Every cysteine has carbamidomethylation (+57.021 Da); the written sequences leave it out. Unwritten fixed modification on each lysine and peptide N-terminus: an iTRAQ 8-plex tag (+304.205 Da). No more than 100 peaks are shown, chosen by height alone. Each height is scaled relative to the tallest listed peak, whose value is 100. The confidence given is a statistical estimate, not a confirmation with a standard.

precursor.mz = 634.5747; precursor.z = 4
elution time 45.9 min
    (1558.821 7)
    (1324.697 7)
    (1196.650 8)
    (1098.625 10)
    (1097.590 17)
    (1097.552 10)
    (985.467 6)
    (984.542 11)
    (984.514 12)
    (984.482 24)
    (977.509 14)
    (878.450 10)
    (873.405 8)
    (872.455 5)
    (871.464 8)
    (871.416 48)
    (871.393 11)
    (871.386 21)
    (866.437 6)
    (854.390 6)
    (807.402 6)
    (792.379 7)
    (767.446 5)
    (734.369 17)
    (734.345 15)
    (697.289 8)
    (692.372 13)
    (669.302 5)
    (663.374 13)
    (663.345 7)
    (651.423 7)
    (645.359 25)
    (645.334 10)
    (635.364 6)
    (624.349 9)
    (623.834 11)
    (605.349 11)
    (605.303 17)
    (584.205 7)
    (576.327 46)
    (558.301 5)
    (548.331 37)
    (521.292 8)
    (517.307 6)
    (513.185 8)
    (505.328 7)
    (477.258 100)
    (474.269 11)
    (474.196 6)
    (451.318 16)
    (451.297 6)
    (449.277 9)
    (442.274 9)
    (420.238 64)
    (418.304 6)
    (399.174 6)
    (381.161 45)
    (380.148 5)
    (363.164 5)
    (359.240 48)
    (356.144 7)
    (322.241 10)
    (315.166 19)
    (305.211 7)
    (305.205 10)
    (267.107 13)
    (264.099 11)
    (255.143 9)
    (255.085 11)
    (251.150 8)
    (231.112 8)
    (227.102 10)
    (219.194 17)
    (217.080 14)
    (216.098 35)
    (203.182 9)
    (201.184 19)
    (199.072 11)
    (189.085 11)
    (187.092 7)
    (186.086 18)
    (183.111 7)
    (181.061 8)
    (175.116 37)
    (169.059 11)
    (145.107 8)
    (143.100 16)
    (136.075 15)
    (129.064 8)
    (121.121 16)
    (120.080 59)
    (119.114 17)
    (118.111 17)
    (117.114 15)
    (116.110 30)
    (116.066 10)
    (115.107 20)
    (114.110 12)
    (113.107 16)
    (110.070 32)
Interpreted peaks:
- 175.116: y1
- 359.240: y3
- 474.269: y4
- 605.303: y5
- 734.345: y6
- 871.416: y7
- 984.482: y8
- 1097.590: y9
- 1196.650: y10
- 1324.697: y11
- 1558.821: y13
- 872.455: y15 2+
- 420.238: b1
- 477.258: b2
- 576.327: b3
- 663.374: b4
- 854.390: y7-NH3
- 645.359: b4-H2O
- 548.331: a3
- 635.364: a4
- 186.086: int. GQ
- 189.085: int. SE-CO
- 199.072: int. SE-H2O
- 216.098: int. SQ
- 217.080: int. SE
- 251.150: int. LH
- 267.107: int. HE
- 315.166: int. SQV
- 363.164: int. QFS
- 110.070: Imm-H
- 305.211: whole tag
- 113.107: tag reporter
- 114.110: tag reporter
- 115.107: tag reporter
- 116.110: tag reporter
- 117.114: tag reporter
- 118.111: tag reporter
- 119.114: tag reporter
- 121.121: tag reporter
First choice: DGVSEGQFSQVLLHEMDAIR
Match confidence: secure, 99%
Chemical formula: C102[13C]7H175N30[15N]O36S
Intensity explained: 57%
Cleavages seen: 16 of 19
Residues whose order the peaks leave open: G6-Q7, F8-S9, A18-I19

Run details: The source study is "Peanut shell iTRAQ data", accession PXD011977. Biological source: Arachis hypogaea. Conditions of this sample: run type: fraction series; material: shell; extract: high-pH reversed-phase peptide fraction; itraq channels: mixed treatment conditions. Proteolysis was carried out with trypsin. Data acquired on TripleTOF 5600.